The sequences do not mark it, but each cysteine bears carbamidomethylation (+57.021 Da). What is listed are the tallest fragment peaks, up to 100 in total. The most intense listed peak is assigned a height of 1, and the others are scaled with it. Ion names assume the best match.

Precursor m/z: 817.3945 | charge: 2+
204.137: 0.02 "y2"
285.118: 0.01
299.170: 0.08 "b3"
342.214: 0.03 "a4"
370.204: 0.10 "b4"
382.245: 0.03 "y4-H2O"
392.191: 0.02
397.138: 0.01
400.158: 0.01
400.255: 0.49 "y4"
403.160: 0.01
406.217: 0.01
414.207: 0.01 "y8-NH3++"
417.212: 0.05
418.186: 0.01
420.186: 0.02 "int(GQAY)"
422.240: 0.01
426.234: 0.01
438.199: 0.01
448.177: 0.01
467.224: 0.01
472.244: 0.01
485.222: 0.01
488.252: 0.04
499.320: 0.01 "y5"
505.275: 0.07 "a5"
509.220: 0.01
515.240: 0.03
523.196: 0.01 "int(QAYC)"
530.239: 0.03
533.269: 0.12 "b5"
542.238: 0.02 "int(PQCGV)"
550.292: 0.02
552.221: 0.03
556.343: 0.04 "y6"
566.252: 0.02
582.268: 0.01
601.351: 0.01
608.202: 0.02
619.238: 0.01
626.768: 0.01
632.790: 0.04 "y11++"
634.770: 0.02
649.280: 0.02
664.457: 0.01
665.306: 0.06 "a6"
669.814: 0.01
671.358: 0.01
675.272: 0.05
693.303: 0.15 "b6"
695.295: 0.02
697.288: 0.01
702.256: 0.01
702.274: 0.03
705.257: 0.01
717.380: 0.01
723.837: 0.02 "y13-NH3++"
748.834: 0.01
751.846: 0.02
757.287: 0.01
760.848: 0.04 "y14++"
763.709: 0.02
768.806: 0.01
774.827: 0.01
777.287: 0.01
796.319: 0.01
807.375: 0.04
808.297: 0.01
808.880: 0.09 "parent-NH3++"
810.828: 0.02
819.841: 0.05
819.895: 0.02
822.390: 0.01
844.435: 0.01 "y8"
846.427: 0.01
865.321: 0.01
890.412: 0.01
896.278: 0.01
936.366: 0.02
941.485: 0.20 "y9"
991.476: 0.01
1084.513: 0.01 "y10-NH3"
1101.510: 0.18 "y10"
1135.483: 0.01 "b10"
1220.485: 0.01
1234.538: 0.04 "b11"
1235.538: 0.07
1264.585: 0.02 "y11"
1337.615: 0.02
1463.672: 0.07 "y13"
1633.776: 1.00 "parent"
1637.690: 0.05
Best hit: LGQAYCPQCGVPVGK
Assignment confidence: 0.99
Could also be: none close
PTMs: only the fixed ones; Calculated mass: 1632.7752 Da; Mass error: -0.5 ppm; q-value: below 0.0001; Source protein: UvrABC system protein A (Amuc_2176, B2UPV5); Residues: 1080-1094

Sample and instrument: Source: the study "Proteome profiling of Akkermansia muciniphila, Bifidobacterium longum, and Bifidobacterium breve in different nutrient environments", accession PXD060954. Species sampled: Akkermansia muciniphila ATCC BAA-835. Recorded for this sample: strain: ATCC BAA-835; treatment: monoculture; medium: BHI base medium; material: cell pellet; time: 24 h. Digestion was done with trypsin. Instrument: timsTOF Pro.